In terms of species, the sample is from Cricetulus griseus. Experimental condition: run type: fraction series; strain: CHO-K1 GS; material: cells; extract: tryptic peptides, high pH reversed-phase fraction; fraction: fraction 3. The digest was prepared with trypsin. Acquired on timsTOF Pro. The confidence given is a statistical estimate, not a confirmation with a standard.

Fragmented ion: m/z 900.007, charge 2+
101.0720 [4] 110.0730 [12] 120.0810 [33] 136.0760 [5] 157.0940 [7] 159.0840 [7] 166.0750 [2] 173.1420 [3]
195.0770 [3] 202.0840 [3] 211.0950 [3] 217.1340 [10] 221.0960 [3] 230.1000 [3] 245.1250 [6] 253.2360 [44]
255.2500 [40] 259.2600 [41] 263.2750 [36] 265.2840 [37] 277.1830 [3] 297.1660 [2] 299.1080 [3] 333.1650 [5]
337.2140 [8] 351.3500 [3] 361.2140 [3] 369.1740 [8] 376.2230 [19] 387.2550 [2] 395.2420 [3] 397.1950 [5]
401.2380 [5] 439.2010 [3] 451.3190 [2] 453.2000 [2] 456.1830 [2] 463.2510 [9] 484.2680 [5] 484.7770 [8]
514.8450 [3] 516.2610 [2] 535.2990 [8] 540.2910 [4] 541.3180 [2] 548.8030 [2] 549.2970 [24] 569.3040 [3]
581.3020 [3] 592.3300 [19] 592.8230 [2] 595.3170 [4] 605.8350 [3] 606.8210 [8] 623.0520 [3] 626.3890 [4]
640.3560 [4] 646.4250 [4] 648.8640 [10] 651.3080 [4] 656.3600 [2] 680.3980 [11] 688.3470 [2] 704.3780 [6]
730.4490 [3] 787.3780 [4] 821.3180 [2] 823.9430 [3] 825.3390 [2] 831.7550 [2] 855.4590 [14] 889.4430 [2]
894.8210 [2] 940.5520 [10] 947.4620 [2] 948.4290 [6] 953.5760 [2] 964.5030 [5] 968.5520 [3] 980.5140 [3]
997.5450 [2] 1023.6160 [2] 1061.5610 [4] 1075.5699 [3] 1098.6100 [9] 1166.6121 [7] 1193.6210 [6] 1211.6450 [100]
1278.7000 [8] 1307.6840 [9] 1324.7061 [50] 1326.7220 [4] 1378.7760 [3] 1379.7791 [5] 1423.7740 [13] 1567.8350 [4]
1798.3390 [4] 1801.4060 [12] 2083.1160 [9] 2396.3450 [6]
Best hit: [TMTpro]-AHLNDIENIVPFL
Assignment confidence: probable, 95%
Close rivals: none
Mods: a TMTpro tag on the N-terminus | Molecular formula: C77[13C]7H132N18[15N]2O23 | Calculated mass: 1797.9950 Da | Backbone bonds with an ion: 7 of 12 | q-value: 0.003 | Cleavage: one end was not made by the enzyme | Residues whose order the peaks leave open: A1-L3, N4-D5, P11-L13
Peak identities: 376.2230 is y3+, 626.3890 is b3+, 855.4590 is b5+, 968.5520 is b6+, 484.7770 is b6++, 549.2970 is b7++, 1211.6450 is b8+, 1324.7061 is b9+, 1423.7740 is b10+, 540.2910 is b7-H2O++, 1193.6210 is b8-H2O+, 1307.6840 is b9-NH3+, 940.5520 is a6+, 110.0730 is imm(H), 120.0810 is imm(F)